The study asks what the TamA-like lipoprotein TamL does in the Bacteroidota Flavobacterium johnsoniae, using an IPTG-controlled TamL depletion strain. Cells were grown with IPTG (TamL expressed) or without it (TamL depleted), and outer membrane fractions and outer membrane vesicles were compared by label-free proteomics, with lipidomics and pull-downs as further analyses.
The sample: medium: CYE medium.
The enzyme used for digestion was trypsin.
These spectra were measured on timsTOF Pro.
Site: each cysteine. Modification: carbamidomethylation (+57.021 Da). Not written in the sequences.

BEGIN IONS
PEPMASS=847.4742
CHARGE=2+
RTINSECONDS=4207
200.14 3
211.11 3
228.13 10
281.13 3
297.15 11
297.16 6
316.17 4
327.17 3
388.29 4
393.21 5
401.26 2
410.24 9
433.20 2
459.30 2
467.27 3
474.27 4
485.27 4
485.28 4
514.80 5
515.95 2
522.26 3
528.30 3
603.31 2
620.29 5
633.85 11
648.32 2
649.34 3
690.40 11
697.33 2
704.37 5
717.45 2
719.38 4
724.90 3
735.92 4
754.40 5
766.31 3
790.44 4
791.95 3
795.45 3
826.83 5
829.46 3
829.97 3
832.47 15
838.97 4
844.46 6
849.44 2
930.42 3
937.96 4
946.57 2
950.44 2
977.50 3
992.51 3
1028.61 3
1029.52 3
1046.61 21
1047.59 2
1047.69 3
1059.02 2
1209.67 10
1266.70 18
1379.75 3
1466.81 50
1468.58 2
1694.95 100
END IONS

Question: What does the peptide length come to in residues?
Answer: It contains 15 residues.

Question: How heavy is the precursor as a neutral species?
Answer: 1692.934 Da. Working: subtract the proton mass 1.00728 from the m/z, then multiply by 2.

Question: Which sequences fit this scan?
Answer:
* NISLGYTLDSELLKK (near certain)

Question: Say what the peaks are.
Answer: a2 = 200.14, b2-NH3 = 211.11, b2 = 228.13, b3-H2O = 297.16, y3 = 388.29, b4-H2O = 410.24, b5-H2O = 467.27, b5 = 485.27, y9-H2O^2 = 514.80, y11^2 = 633.85, y12^2 = 690.40, y6 = 717.45, y13-H2O^2 = 724.90, y14^2 = 790.44, y7 = 832.47, precursor-NH3^2 = 838.97, b8-H2O = 844.46, b9 = 977.50, y9-H2O = 1028.61, y9 = 1046.61, y10 = 1209.67, y11 = 1266.70, y12 = 1379.75, y13 = 1466.81

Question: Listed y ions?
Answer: y3, y6, y7, y9, y10, y11, y12, y13 and y14.

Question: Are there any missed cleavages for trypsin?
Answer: Cleavage did not occur after K14; the total is 1.

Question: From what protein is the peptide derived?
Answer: SusC/RagA family TonB-linked outer membrane protein (BKM63_20805, A0A1J7C2A0), residues 969 to 983; the same sequence is also encoded elsewhere (other genes: 1).